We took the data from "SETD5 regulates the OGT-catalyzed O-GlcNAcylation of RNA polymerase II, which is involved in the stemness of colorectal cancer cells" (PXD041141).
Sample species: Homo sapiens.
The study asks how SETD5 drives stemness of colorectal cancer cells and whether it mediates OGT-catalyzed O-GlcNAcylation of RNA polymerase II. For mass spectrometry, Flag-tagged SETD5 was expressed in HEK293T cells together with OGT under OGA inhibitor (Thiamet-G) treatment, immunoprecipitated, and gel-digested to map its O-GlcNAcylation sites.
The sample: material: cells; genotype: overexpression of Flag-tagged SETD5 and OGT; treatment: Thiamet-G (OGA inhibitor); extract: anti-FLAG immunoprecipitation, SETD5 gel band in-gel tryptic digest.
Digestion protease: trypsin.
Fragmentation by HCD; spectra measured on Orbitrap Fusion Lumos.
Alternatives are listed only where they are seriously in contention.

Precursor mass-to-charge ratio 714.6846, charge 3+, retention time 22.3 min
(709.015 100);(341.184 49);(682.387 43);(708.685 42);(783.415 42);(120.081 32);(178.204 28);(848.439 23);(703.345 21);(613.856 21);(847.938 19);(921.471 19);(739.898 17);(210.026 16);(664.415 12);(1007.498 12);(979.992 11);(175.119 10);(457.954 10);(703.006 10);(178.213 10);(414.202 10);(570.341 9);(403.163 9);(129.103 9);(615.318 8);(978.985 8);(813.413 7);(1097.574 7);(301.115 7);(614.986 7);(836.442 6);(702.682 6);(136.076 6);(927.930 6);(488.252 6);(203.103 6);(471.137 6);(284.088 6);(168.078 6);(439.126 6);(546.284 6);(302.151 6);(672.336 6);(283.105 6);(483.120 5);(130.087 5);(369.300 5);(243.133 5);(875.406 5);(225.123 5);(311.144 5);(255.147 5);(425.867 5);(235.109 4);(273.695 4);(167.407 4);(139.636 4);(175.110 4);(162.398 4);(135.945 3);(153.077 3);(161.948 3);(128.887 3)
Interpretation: QGDFESDHSGYVRPVPVPR (prob. 99%)
PTMs: none
Monoisotopic mass: 2141.0290 Da
Share of listed intensity explained: 56%
Cleavages seen: 11 of 18
Source protein: Structural maintenance of chromosomes flexible hinge domain-containing protein 1 (SMCHD1, A6NHR9)
Protein positions: 208-226
Taxon: Homo sapiens
Precursor neutral mass: 2141.032 Da
Stretches of unproven order: G10-R13, P14-P18
Fragment annotation:
- y1, 175.119
- y6, 664.415
- y10++, 570.341
- y11++, 613.856
- y12++, 682.387
- y13++, 739.898
- y14++, 783.415
- y15++, 847.938
- y16++, 921.471
- y17++, 978.985
- y18++, 1007.498
- b3, 301.115
- y2-NH3, 255.147
- b2-H2O, 168.078
- b3-H2O, 283.105
- b3-NH3, 284.088
- parent-H2O+++, 708.685
- parent-NH3+++, 709.015
- imm F, 120.081
- imm Y, 136.076
- y15++ 13C, 848.439